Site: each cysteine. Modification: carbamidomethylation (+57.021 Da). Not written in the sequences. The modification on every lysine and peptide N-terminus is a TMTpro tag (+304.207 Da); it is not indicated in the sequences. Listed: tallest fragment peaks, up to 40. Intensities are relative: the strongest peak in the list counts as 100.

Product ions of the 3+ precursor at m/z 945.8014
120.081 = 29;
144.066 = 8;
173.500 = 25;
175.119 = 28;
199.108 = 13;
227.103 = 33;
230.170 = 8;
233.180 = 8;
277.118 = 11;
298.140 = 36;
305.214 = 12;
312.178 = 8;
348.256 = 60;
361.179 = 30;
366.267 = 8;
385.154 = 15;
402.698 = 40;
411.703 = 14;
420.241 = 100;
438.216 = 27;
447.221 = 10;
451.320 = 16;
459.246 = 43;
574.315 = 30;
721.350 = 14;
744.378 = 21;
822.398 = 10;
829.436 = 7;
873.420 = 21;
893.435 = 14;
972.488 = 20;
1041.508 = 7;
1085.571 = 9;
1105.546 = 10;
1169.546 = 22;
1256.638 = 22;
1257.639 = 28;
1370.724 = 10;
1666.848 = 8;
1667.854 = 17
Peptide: LSYPSHSSADINSSLPPMSTFHR (prob. 0.55)
Neutral mass: 2834.382 Da
Fragment annotation: 120.08 (imm. F); 175.12 (y1); 305.21 (tag ion); 312.18 (y2); 438.22 (y7²⁺); 459.25 (y3); 972.49 (y8); 1085.57 (y9)

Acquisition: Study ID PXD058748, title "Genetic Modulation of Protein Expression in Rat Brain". Derived from Rattus norvegicus. Sample conditions: material: whole brain. Digestion: trypsin. Instrument: Orbitrap Fusion; fragmentation: HCD.